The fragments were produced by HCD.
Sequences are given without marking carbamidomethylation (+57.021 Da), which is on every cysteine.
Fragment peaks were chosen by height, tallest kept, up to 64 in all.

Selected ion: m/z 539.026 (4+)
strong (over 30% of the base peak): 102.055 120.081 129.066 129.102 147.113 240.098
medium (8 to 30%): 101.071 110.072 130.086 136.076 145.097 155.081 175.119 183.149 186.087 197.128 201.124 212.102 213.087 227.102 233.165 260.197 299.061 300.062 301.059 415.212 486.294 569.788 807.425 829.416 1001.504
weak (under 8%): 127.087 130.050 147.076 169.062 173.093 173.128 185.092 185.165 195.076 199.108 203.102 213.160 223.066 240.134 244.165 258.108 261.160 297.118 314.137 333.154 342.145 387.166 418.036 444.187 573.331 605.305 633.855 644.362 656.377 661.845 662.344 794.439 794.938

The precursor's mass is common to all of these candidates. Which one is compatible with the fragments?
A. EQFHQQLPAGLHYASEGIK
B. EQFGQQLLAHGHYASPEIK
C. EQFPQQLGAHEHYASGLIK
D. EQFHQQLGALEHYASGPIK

B fits best.

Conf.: 0.99
Interpreted peaks: 147.11 -> y1 | 260.20 -> y2 | 486.29 -> y4 | 573.33 -> y5 | 644.36 -> y6 | 807.43 -> y7 | 1001.50 -> y9 | 569.79 -> y10²⁺ | 661.85 -> y12²⁺ | 258.11 -> b2 | 605.31 -> b11²⁺ | 129.10 -> y1-H2O | 130.09 -> y1-NH3 | 240.10 -> b2-H2O | 387.17 -> b3-H2O | 444.19 -> b4-H2O | 102.06 -> a1 | 185.09 -> internal-SP | 186.09 -> internal-GQ | 199.11 -> internal-PE-CO | 227.10 -> internal-PE | 314.14 -> internal-SPE | 333.15 -> internal-QFG | 101.07 -> imm Q | 110.07 -> imm H | 120.08 -> imm F | 136.08 -> imm Y | 662.34 -> y12²⁺ isotope